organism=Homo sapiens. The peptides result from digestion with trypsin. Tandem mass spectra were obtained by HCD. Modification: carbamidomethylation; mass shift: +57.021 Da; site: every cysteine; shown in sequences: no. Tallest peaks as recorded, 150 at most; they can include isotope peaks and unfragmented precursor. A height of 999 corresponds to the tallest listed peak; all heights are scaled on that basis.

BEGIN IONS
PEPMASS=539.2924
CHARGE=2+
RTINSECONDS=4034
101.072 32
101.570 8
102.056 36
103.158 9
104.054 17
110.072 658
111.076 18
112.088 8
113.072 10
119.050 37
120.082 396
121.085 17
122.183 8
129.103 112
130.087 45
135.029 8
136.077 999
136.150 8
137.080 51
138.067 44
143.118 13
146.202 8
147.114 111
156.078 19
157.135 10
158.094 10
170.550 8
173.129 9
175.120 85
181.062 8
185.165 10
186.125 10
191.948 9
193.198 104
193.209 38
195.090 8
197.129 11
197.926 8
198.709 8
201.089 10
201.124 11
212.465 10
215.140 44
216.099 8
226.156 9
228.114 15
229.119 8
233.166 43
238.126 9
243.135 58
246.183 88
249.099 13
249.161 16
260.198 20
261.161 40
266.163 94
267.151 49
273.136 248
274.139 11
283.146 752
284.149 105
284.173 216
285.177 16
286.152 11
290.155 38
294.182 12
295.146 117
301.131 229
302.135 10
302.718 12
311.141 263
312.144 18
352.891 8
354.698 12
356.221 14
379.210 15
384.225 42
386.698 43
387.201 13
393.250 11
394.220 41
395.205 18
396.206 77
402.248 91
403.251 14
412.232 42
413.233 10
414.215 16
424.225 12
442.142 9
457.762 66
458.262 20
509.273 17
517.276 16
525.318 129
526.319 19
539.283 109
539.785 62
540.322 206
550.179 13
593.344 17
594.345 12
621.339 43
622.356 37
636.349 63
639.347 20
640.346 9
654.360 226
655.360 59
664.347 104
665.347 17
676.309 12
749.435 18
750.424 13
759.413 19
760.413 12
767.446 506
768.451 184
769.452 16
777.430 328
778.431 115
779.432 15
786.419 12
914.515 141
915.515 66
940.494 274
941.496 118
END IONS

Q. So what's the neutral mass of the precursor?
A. The value is 1076.570 Da, the product of (m/z − 1.00728) and 2.

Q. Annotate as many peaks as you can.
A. 101.072: imm. Q | 102.056: imm. E | 110.072: imm. H | 111.076: imm. H isotope | 120.082: imm. F | 121.085: imm. F isotope | 129.103: y1-18 | 130.087: y1-17 | 136.077: imm. Y | 137.080: imm. Y isotope | 147.114: y1 | 215.140: internal LE-28 | 233.166: internal FL-28 | 243.135: internal LE | 261.161: internal FL | 266.163: y2-18 | 283.146: a2 | 284.149: a2 isotope | 284.173: y2 | 285.177: y2 isotope | 311.141: b2 | 312.144: b2 isotope | 356.221: internal LEL | 379.210: internal LQH | 384.225: y6^2 | 394.220: y3-18 | 395.205: y3-17 | 412.232: y3 | 413.233: y3 isotope | 424.225: b3 | 457.762: y7^2 | 458.262: y7^2 isotope | 525.318: y4 | 526.319: y4 isotope | 636.349: y5-18 | 654.360: y5 | 655.360: y5 isotope | 749.435: y6-18 | 750.424: y6-17 | 767.446: y6 | 768.451: y6 isotope | 769.452: y6 2nd isotope | 914.515: y7 | 915.515: y7 isotope

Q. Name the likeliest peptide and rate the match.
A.
#1 YFLELQHK - 99%
Probably mixed in: HYLFDVQR (2+), giving 175.120: y1 | 301.131: b2 | 402.248: y3 | 414.215: b3 | 517.276: y4 | 664.347: y5 | 676.309: b5 | 777.430: y6 | 940.494: y7